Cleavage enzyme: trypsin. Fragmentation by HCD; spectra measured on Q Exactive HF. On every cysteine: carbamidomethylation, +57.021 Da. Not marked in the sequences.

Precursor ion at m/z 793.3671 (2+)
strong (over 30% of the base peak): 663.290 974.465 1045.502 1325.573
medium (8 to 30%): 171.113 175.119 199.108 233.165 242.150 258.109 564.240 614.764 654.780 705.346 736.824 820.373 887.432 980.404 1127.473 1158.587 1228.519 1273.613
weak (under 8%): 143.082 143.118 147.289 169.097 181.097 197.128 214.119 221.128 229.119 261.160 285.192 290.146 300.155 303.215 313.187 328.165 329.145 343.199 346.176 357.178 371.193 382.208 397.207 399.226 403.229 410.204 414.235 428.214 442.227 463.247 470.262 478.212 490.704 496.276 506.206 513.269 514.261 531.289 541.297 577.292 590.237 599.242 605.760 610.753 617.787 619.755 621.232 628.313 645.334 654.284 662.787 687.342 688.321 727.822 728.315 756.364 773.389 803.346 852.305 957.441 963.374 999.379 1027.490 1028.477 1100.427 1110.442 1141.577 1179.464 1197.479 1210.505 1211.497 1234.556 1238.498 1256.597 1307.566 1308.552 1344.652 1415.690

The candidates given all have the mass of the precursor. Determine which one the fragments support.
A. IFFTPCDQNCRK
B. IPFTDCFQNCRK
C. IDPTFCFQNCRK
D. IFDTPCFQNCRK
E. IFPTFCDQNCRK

E, IFPTFCDQNCRK.

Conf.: confident, 99%
Fragment assignments: 171.113 [PT-CO internal]; 181.097 [PT-H2O internal]; 199.108 [PT internal]; 233.165 [a2+]; 261.160 [b2+]; 303.215 [y2+]; 328.165 [FPT-H2O internal]; 346.176 [FPT internal]; 463.247 [y3+]; 490.704 [y7++]; 506.206 [PTFC internal]; 564.240 [y8++]; 577.292 [y4+]; 605.760 [y9-H2O++]; 614.764 [y9++]; 621.232 [PTFCD internal]; 654.284 [y10-H2O++]; 654.780 [y10-NH3++]; 663.290 [y10++]; 688.321 [y5-NH3+]; 705.346 [y5+]; 727.822 [y11-H2O++]; 728.315 [y11-NH3++]; 736.824 [y11++]; 803.346 [y6-NH3+]; 820.373 [y6+]; 963.374 [y7-NH3+]; 980.404 [y7+]; 1110.442 [y8-NH3+]; 1127.473 [y8+]; 1210.505 [y9-H2O+]; 1211.497 [y9-NH3+]; 1228.519 [y9+]; 1307.566 [y10-H2O+]; 1308.552 [y10-NH3+]; 1325.573 [y10+]